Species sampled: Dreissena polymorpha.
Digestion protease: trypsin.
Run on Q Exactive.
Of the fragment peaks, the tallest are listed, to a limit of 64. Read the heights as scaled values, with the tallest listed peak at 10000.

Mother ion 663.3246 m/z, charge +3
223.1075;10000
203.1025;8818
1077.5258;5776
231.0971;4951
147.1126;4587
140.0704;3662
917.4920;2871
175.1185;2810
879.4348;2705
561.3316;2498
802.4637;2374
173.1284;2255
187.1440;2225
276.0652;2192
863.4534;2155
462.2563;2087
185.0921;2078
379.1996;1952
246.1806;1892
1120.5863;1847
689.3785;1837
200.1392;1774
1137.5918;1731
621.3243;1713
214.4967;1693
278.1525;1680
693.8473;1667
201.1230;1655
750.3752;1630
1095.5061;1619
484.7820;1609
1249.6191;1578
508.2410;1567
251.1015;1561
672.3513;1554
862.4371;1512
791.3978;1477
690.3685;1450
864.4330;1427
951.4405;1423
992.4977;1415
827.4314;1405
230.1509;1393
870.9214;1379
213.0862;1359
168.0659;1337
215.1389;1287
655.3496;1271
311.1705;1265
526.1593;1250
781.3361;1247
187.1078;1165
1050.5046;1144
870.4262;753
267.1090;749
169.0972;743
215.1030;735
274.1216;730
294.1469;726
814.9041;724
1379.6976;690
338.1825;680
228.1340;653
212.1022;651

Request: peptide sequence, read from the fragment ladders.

The precursor has m/z 663.3246 and charge 3+, which gives a neutral mass of 1986.952 Da.

y fragments, read from the C-terminus, starting with one water and one proton (19.018):
y1 147.1126: +128.0948 = K
y2 278.1525: +131.0399 = M
y3 379.1996: +101.0471 = T
y4 508.2410: +129.0414 = E
y5 621.3243: +113.0833 = L/I
y6 750.3752: +129.0509 = E
y7 863.4534: +113.0782 = L/I
y8 992.4977: +129.0443 = E
y9 1120.5863: +128.0886 = K
y10 1249.6191: +129.0328 = E
MH+ exceeds the last y ion by 738.34, corresponding to unidentified residues

The steps fix [738.34 Da]EKELELETMK, where a mass stands for residues that they leave open. L stands for leucine or isoleucine, which have the same mass.

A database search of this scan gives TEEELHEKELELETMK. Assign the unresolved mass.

- TEEELH: calculated 738.318, observed 738.34
Total: 1986.946 Da calculated, 1986.952 Da from the precursor.

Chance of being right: 0.99
Annotation: y1 147.1126, a2 203.1025, b2-H2O 213.0862, b2 231.0971, y2 278.1525, y5^2 311.1705, y3 379.1996, y4 508.2410, y5 621.3243, y11^2 693.8473, y6 750.3752, y13^2 814.9041, y7 863.4534, y14-H2O^2 870.4262, y14-NH3^2 870.9214, y14^2 879.4348, y8 992.4977, y9 1120.5863, y10 1249.6191